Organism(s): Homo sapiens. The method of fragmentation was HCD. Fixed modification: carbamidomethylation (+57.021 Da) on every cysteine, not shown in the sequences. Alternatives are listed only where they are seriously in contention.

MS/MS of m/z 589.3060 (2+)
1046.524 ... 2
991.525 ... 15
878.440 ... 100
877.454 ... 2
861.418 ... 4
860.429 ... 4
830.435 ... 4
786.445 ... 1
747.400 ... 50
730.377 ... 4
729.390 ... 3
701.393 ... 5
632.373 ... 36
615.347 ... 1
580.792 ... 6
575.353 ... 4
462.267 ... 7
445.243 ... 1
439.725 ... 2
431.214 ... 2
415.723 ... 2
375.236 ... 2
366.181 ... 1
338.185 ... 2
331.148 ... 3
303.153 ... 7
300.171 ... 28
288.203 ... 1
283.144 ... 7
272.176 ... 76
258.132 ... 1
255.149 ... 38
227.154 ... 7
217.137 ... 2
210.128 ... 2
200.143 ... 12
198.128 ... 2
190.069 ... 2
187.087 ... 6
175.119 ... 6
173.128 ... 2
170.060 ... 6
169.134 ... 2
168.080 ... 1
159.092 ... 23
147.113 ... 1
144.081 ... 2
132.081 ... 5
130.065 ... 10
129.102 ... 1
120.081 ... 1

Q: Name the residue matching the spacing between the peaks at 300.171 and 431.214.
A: Spacing 131.043 -> methionine (M), residue mass 131.040.

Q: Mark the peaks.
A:
mz,ion
175.119,y1
288.203,y2
375.236,y3
462.267,y4
575.353,y5
632.373,y6
747.400,y7
878.440,y8
439.725,y8²⁺
991.525,y9
300.171,b2
431.214,b3
445.243,y4-NH3
615.347,y6-NH3
729.390,y7-H2O
730.377,y7-NH3
860.429,y8-H2O
861.418,y8-NH3
272.176,a2
580.792,precursor-NH3²⁺
159.092,Imm-W

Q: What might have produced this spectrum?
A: WLMN(deam)GLSSLR
Match probability: 99%

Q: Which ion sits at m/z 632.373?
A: The signal at m/z 632.373 corresponds to y6, namely the last 6 residues (GLSSLR), charge 1+.

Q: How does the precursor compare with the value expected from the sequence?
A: Referenced to the computed m/z of 589.3053, the error is +1.1 ppm.

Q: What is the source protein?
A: Rho GTPase-activating protein 22 (ARHGAP22, Q7Z5H3), residues 460 to 469.

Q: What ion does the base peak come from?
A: The signal at m/z 878.440 is annotated y8: the last 8 residues (MNGLSSLR), charge 1+.